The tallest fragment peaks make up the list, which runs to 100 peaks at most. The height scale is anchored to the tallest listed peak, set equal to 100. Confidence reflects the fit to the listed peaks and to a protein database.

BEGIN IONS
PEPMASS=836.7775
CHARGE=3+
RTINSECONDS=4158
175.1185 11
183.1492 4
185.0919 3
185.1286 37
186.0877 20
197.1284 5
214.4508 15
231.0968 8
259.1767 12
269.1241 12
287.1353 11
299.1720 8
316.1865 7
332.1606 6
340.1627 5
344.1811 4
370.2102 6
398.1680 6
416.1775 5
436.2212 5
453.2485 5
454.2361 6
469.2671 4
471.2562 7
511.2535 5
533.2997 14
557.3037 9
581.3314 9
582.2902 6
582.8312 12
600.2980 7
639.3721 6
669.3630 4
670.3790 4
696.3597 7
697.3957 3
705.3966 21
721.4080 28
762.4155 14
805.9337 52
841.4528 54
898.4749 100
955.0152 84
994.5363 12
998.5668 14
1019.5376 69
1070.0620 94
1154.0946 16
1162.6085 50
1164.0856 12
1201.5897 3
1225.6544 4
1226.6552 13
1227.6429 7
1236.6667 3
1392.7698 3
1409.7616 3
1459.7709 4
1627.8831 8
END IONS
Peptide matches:
- AIGQTELNASNPEEVLQLAAQRR | 0.90
Mass error: +0.6 ppm
Explained intensity: 63%
Marked peaks:
175.1185 → y(1) +R
705.3966 → y(12)++
762.4155 → y(13)++ +N
805.9337 → y(14)++ +S
841.4528 → y(15)++ +A
955.0152 → y(17)++ +LN
1019.5376 → y(18)++ +E
1070.0620 → y(19)++ +T
1162.6085 → y(21)++ +GQ
185.1286 → b(2) +AI
370.2102 → b(4) +GQ
471.2562 → b(5) +T
600.2980 → b(6) +E
1392.7698 → y(12)-NH3
1154.0946 → y(21)-NH3++
453.2485 → b(5)-H2O
582.2902 → b(6)-H2O
696.3597 → b(7)-NH3
186.0877 → int GQ
231.0968 → int TE
269.1241 → int GQT-H2O
287.1353 → int GQT
299.1720 → int IGQ
344.1811 → int TEL
416.1775 → int GQTE

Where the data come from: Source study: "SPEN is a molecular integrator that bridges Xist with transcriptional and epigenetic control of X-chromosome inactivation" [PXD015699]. Organism of origin: Mus musculus. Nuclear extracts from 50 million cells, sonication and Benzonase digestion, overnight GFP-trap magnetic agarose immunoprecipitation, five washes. Recorded for this sample: material: nuclear extract; extract: GFP-trap immunoprecipitate. Protease: trypsin. Note that the data were acquired on Q Exactive HF-X with HCD fragmentation.